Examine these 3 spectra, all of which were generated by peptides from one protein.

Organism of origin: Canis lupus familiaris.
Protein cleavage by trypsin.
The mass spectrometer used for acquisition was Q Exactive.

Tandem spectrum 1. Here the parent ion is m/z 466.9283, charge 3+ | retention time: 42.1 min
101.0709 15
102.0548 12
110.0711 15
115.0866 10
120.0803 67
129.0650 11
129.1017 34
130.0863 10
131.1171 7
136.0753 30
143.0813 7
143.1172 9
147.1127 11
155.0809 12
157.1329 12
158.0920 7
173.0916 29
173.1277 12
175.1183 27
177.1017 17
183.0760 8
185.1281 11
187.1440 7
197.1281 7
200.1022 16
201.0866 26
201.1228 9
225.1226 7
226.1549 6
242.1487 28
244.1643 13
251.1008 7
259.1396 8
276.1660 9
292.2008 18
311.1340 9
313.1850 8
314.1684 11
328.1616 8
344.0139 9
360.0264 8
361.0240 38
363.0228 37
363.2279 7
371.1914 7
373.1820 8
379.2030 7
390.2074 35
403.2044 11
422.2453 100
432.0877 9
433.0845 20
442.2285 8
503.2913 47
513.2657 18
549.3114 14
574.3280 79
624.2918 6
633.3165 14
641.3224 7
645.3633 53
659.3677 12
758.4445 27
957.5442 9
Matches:
1. AELQAQLAALNTR: 99%
Fragment assignments:
101.07	imm. Q
102.05	imm. E
158.09	y1-NH3
173.09	a2
175.12	y1
183.08	b2-H2O
201.09	b2
259.14	y2-NH3
276.17	y2
313.19	internal LQA
314.17	b3
328.16	internal QAQ
371.19	internal ELQ
373.18	y3-NH3
390.21	y3
442.23	b4
503.29	y4
513.27	b5
574.33	y5
624.29	b6-NH3
641.32	b6
645.36	y6
758.44	y7
957.54	y9

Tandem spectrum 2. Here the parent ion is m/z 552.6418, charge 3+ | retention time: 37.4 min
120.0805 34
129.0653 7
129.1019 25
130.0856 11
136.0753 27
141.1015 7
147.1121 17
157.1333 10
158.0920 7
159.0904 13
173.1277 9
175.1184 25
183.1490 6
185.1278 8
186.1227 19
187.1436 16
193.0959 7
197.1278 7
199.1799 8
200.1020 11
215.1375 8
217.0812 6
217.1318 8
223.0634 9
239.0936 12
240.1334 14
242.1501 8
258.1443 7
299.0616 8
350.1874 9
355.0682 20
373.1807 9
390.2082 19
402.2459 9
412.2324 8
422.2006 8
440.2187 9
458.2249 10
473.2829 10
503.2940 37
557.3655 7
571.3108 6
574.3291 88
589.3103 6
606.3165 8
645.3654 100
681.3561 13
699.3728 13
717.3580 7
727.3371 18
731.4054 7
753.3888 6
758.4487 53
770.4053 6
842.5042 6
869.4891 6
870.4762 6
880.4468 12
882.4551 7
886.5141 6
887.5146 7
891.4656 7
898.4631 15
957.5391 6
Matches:
1. EKAELQAQLAALNTR: 99%
Fragment assignments:
157.13	internal LA-CO
158.09	y1-NH3
175.12	y1
185.13	internal LA
200.10	internal QA
240.13	b2-H2O
242.15	internal LQ
258.14	b2
350.19	b6++
373.18	y3-NH3
390.21	y3
440.22	b4-H2O
458.22	b4
503.29	y4
571.31	b5
574.33	y5
645.37	y6
681.36	b6-H2O
699.37	b6
753.39	b7-NH3
758.45	y7
770.41	b7
869.49	y8-NH3
880.45	b8-H2O
886.51	y8
887.51	y8 M+1
898.46	b8
957.54	y9

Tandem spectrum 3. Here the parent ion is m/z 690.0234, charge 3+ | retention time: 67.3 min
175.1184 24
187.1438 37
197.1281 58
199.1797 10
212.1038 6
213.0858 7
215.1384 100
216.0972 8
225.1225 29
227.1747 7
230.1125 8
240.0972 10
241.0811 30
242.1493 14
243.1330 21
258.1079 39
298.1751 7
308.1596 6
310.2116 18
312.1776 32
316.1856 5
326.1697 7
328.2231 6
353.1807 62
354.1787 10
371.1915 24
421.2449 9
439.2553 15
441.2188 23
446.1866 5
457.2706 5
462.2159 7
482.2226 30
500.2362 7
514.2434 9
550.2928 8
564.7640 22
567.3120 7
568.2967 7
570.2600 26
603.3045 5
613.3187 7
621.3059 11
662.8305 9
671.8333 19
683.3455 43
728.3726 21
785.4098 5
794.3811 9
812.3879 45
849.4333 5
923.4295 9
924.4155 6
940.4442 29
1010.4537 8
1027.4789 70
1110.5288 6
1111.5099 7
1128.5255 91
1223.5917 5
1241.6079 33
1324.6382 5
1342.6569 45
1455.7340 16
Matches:
1. ELQEIITLTSQELEEHR: 99%
Fragment assignments:
175.12	y1
199.18	internal II-CO
215.14	a2
216.10	internal SQ
225.12	b2-H2O
227.17	internal II
230.11	internal QE-CO
240.10	internal QE-H2O
242.15	internal LQ
243.13	b2
258.11	internal QE
298.18	internal TLT-H2O
310.21	internal IIT-H2O
312.18	y2
316.19	internal TLT
328.22	internal IIT
353.18	b3-H2O
371.19	b3
441.22	y3
446.19	internal TSQE
462.22	y7-NH3++
482.22	b4-H2O
500.24	b4
514.24	y8++
564.76	y9++
570.26	y4
613.32	b5
621.31	y10++
662.83	y11-H2O++
671.83	y11++
683.35	y5
728.37	y12++
794.38	y6-H2O
812.39	y6
849.43	y14++
940.44	y7
1010.45	y8-NH3
1027.48	y8
1128.53	y9
1223.59	y10-H2O
1241.61	y10
1324.64	y11-H2O
1342.66	y11
1455.73	y12

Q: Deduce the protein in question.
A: Golgin A3 (GOLGA3, A0A8C0PBI3).

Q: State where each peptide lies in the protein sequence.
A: EKAELQAQLAALNTR (424-438), AELQAQLAALNTR (426-438), ELQEIITLTSQELEEHR (1054-1070).

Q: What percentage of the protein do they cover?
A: 2% (32 of 1498 residues).